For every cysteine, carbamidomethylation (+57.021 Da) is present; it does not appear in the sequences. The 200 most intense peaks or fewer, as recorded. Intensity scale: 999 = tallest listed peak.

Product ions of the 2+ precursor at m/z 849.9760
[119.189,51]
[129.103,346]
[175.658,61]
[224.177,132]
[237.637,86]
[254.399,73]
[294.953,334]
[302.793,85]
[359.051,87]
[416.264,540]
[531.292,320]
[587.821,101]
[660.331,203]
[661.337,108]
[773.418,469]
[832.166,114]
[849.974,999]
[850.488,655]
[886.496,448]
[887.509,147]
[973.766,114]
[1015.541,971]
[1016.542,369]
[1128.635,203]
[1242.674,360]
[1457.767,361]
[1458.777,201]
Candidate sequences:
  KLSQNIEILEDQIR | 0.99
Monoisotopic mass: 1697.9312 Da
Error: +3.7 ppm
Bonds covered: 9 of 13
Taxon: Homo sapiens
Order not fixed by the main ion series: K1-L2, S3-Q4, Q12-R14
Identified fragments:
* 416.264 = y3
* 531.292 = y4
* 660.331 = y5
* 773.418 = y6
* 886.496 = y7
* 1015.541 = y8
* 1128.635 = y9
* 1242.674 = y10
* 1457.767 = y12
* 224.177 = b2-H2O
* 849.974 = prec(2+)
* 661.337 = y5 isotope
* 1016.542 = y8 isotope
* 1458.777 = y12 isotope

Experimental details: Material from Homo sapiens was analysed. Digest: trypsin. MS2 fragmentation method: HCD.